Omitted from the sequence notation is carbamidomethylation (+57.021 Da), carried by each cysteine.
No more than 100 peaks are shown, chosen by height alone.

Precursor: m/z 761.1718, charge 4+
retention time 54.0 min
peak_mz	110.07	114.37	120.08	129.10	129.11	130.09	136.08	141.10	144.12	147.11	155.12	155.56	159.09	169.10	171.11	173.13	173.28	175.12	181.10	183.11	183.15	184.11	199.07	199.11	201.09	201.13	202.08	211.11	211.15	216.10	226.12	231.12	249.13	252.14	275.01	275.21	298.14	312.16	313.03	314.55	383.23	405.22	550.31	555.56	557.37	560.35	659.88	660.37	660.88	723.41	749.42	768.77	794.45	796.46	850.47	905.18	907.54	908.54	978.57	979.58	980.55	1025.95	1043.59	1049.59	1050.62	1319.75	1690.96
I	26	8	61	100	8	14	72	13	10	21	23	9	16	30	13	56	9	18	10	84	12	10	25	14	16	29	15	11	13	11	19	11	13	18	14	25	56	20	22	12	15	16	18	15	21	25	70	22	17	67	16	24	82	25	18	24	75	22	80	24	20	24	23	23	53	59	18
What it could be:
- [+43.0058]-DAGTITGLNVLRIINEPTAAAIAYGLDKK, good, 90%
Modifications: carbamylation on the N-terminus; Chemical formula: C134H225N37O43; Calculated monoisotopic mass: 3040.6557 Da; Matched intensity: 38%; Backbone bonds with an ion: 8 of 28; Protein: Heat shock-related 70 kDa protein 2 (HSPA2, P54652); Residues: 161-189; Order taken from the database: D1-E16, P17-A20, G25-D27
Peak assignments: 147.11 (y_1), 275.21 (y_2), 560.35 (y_5), 723.41 (y_6), 794.45 (y_7), 907.54 (y_8), 978.57 (y_9), 659.88 (y_13²⁺), 129.10 (y_1-H2O), 130.09 (y_1-NH3), 202.08 (a_2), 405.22 (internal-IAYG), 136.08 (immonium Y), 908.54 (y_8 isotope), 979.58 (y_9 isotope)

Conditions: Sample origin: Homo sapiens. Digestion: trypsin. Fragmented by HCD.